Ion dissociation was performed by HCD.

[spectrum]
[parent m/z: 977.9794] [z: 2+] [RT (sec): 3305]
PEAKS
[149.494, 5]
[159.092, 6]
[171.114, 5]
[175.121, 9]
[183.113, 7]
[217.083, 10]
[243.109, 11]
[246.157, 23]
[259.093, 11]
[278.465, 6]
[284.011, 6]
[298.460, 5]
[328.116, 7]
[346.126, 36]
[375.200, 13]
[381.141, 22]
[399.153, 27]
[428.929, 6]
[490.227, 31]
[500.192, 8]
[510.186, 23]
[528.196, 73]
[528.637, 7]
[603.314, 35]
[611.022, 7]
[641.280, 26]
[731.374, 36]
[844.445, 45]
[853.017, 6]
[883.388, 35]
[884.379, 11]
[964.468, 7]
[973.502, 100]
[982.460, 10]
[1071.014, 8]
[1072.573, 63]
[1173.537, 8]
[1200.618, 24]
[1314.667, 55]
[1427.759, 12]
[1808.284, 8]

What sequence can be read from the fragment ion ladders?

The precursor at m/z 977.9794, charge 2+, has a neutral mass of 1953.944 Da.

y series | from C-terminus | start H2O + H+ (19.018):
y1 175.121: +156.103 = R
y2 246.157: +71.036 = A
y3 375.200: +129.043 = E
y4 490.227: +115.027 = D
y5 603.314: +113.087 = L/I
y6 731.374: +128.060 = Q
y7 844.445: +113.071 = L/I
y8 973.502: +129.057 = E
y9 1072.573: +99.071 = V
y10 1200.618: +128.045 = Q
y11 1314.667: +114.049 = N
y12 1427.759: +113.092 = L/I
From the last y ion to the intact peptide (MH+): 527.19 = a gap (residues unknown)

b ladder from the N-terminus, baseline proton = 1.007:
b(n) 399.153: +398.146 = a gap (residues unknown)
b(n) 528.196: +129.043 = E
b(n) 641.280: +113.084 = L/I
b(n) 883.388: +242.108 = a gap (could be E + L/I, or N + Q, in either order)
b(n) 982.460: +99.072 = V

These steps get as far as <gap 398.146>ELNQVELQLDEAR, leaving the gaps open. Mass does not tell L from I, so L stands for either.

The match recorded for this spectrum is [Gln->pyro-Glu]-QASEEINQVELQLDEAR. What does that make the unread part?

398.146 Da is [Gln->pyro-Glu]-QASE, whose residues add up to 398.144.
Calculated mass 1953.928 Da; observed 1953.944 Da.

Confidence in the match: firm, 99%
Assigned peaks: 175.12 -> y1 | 246.16 -> y2 | 375.20 -> y3 | 490.23 -> y4 | 603.31 -> y5 | 731.37 -> y6 | 844.45 -> y7 | 973.50 -> y8 | 1072.57 -> y9 | 1200.62 -> y10 | 1314.67 -> y11 | 1427.76 -> y12 | 399.15 -> b4 | 528.20 -> b5 | 641.28 -> b6 | 883.39 -> b8 | 982.46 -> b9 | 381.14 -> b4-18 | 510.19 -> b5-18 | 217.08 -> internal SE | 243.11 -> internal NQ | 259.09 -> internal EE | 328.12 -> internal SEE-18 | 346.13 -> internal SEE